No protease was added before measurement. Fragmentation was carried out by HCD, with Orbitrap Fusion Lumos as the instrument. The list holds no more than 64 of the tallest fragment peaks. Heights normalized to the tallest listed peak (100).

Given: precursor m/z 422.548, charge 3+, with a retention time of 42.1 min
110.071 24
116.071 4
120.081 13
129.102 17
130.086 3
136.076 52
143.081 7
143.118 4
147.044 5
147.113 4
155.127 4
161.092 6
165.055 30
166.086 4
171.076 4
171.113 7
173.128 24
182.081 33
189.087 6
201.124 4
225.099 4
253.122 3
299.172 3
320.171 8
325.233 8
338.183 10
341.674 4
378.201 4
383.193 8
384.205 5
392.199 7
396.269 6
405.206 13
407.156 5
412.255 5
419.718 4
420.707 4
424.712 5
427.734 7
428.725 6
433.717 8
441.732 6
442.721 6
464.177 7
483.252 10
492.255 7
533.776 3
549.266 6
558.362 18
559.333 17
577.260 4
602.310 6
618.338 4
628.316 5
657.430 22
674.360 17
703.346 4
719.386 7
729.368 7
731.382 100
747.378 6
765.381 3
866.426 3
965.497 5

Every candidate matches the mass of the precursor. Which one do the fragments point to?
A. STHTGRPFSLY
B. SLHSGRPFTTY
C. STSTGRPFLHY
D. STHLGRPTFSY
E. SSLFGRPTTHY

The answer is SLHSGRPFTTY, option B.

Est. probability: 0.99
Peak assignments: y1 (182.081), b2 (201.124), b3 (338.183), b8 2+ (441.732), b9 2+ (492.255), b3-H2O (320.171), b9-H2O (965.497), b9-H2O 2+ (483.252), b10-H2O 2+ (533.776), a2 (173.128), imm(H) (110.071), imm(F) (120.081), imm(Y) (136.076)